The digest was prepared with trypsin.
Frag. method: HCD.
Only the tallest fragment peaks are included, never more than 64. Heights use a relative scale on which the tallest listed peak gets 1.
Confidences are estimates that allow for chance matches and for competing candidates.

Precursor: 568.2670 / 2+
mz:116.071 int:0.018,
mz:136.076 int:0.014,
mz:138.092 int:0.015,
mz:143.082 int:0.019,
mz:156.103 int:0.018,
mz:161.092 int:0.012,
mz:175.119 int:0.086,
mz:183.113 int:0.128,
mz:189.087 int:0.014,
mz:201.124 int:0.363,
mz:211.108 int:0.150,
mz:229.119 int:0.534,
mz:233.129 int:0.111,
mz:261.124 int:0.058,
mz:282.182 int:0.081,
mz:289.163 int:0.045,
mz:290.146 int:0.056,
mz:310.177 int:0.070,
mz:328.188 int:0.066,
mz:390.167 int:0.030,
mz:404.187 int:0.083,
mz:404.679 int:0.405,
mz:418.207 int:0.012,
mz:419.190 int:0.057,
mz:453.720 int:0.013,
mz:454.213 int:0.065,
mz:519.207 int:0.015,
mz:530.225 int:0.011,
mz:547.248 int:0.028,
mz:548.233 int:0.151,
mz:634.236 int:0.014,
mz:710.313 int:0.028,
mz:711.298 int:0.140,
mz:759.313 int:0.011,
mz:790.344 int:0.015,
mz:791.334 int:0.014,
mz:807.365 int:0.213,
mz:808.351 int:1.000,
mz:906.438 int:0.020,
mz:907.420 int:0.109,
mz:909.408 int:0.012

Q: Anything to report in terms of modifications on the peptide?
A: The answer is yes: deamidation on N8.

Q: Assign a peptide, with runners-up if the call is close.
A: EVVPYEEN[+0.9840]R (0.99)

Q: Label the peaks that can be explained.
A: 175.119 y1, 290.146 y2, 419.190 y3, 548.233 y4, 711.298 y5, 808.351 y6, 404.679 y6 2+, 907.420 y7, 454.213 y7 2+, 229.119 b2, 328.188 b3, 530.225 y4-H2O, 790.344 y6-H2O, 211.108 b2-H2O, 310.177 b3-H2O, 201.124 a2, 233.129 int. PY-CO, 261.124 int. PY, 390.167 int. PYE, 519.207 int. PYEE, 634.236 int. PYEEN[+0.9840], 136.076 Imm-Y

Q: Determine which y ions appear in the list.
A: y1, y2, y3, y4, y5, y6 and y7.